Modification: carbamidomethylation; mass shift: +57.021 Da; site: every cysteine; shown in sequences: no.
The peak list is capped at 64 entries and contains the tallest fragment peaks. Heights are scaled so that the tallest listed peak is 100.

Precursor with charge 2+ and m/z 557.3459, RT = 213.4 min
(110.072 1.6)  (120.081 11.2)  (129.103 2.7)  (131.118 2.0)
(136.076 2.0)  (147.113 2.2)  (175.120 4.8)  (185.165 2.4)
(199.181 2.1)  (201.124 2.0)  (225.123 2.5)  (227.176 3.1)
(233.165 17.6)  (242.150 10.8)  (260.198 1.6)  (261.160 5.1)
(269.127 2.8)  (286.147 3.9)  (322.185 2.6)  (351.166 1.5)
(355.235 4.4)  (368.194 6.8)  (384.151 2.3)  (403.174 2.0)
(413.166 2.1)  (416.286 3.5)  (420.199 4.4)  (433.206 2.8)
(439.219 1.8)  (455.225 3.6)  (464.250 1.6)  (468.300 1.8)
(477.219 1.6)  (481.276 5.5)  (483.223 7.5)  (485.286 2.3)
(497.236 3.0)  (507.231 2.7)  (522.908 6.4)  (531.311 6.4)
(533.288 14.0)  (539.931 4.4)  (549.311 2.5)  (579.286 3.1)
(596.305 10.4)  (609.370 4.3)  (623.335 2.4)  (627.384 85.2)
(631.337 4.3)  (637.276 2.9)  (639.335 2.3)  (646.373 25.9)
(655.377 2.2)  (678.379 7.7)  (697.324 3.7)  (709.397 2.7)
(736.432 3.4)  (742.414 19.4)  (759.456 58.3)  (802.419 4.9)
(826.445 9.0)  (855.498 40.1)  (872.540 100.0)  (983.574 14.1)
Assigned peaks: {"y1 +R": 175.12, "y3 +MN": 420.20, "y4 +L": 533.29, "y5 +L": 646.37, "y6 +L": 759.46, "y7 +I": 872.54, "b2 +LQ": 242.15, "b3 +I": 355.24, "y3-NH3": 403.17, "y8-NH3": 983.57, "b2-NH3": 225.12, "int. IL-CO": 199.18, "int. IL": 227.18}
Sequences that fit:
* LQILLLMNR	99%
PTMs: none
Elemental formula: C50H92N14O12S
Theoretical neutral mass: 1112.6740 Da
Precursor mass error: +2.9 ppm
Matched intensity: 42%
Protein: Coatomer epsilon subunit protein (BN1205_104190, B9QJQ8)
Measured neutral mass: 1112.677 Da
Stretches of unproven order: L1-Q2, M7-N8

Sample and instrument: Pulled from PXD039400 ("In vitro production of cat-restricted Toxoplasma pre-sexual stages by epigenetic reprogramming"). Species listed for the study: Homo sapiens and Toxoplasma gondii RH. Sample conditions: strain: RH AP2XII-1 mAID / AP2XI-2 mAID; material: infected human foreskin fibroblast cells; genotype: AP2XII-1 and AP2XI-2 conditional double knockdown (auxin-inducible degron); treatment: indole-3-acetic acid (AP2 depletion); time: 48 h; medium: DMEM with 10% fetal bovine serum. Digested with trypsin. What were the spectra measured on? Q Exactive HF.